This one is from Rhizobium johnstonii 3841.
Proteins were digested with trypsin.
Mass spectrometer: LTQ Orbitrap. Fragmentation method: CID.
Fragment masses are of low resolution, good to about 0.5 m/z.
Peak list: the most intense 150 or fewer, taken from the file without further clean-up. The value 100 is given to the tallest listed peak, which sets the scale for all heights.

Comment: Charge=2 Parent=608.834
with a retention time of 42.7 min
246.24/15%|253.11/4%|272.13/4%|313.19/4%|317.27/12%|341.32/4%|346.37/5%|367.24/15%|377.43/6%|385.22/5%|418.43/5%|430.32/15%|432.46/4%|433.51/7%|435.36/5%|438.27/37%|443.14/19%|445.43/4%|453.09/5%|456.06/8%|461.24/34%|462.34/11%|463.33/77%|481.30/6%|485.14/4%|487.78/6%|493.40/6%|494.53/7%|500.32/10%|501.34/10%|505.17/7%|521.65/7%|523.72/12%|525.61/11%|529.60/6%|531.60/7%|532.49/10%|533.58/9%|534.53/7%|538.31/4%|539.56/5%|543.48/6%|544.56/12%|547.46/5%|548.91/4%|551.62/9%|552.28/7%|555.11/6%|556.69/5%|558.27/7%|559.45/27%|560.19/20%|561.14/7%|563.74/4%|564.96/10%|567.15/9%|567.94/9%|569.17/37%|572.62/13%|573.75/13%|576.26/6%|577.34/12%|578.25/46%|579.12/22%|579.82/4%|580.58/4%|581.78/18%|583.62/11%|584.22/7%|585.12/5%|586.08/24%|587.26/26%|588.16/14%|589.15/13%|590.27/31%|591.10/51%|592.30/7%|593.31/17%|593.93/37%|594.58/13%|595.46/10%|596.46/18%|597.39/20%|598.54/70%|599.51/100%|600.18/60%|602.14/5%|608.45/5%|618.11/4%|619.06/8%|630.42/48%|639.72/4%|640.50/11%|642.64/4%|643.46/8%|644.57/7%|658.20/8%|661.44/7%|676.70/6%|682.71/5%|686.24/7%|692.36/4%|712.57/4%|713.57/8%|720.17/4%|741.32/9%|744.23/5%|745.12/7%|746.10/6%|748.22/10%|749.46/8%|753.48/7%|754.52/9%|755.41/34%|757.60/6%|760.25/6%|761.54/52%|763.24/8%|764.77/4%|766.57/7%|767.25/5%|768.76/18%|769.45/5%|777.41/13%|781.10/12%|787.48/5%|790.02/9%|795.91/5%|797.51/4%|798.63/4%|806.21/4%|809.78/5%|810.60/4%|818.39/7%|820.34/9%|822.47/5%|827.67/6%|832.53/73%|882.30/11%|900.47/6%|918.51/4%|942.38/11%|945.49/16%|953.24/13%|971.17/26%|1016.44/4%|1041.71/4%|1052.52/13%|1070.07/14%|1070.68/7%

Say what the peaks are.
- y2, 246.24
- y3, 317.27
- y4, 430.32
- y5, 559.45
- y6, 630.42
- y7, 761.54
- y8, 832.53
- y9, 945.49
- y11++, 544.56
- b3, 272.13
- b4, 385.22
- b6, 587.26
- b7, 658.20
- b8, 787.48
- b9, 900.47
- b4-H2O, 367.24
- b5-H2O, 438.27
- b8-H2O, 769.45
- b11-H2O, 1052.52
- p-H2O++, 599.51
- b6 isotope, 588.16

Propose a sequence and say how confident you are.
EAALAMAELAVK, 99%

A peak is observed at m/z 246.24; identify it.
The annotation at m/z 246.24 is y2, which stands for the last 2 residues (VK), charge 1+.

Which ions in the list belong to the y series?
y2, y3, y4, y5, y6, y7, y8, y9 and y11.

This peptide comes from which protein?
MYG1 family protein (RL3048, Q1MET9), residues 289 to 300.